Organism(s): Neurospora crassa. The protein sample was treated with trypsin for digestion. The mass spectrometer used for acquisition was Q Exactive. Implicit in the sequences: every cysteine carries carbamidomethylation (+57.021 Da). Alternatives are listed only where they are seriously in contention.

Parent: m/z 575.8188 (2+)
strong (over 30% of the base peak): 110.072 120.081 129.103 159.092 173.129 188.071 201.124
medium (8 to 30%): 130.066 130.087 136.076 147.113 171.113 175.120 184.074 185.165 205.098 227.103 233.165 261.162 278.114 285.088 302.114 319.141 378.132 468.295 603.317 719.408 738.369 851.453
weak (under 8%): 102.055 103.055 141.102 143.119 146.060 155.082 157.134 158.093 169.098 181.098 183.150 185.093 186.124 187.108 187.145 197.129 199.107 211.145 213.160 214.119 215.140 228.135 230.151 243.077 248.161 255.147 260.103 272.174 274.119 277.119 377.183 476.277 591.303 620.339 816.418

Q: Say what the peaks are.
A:
- 205.10: y1
- 319.14: y2
- 230.15: b2
- 620.34: b5
- 719.41: b6
- 302.11: y2-NH3
- 603.32: b5-NH3
- 136.08: Imm-Y
- 159.09: Imm-W

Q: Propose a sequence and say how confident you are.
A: KTIYNVLNW - 0.99

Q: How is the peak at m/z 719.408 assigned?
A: The ion b6 gives the peak at m/z 719.408; it corresponds to the first 6 residues (KTIYNV), charge 1+.

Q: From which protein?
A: Uncharacterized protein (NCU05338, Q1K8J3), residues 96 to 104.

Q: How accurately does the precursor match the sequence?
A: The deviation from the calculated m/z of 575.8164 is +4.2 ppm.

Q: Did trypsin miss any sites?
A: 1, after K1.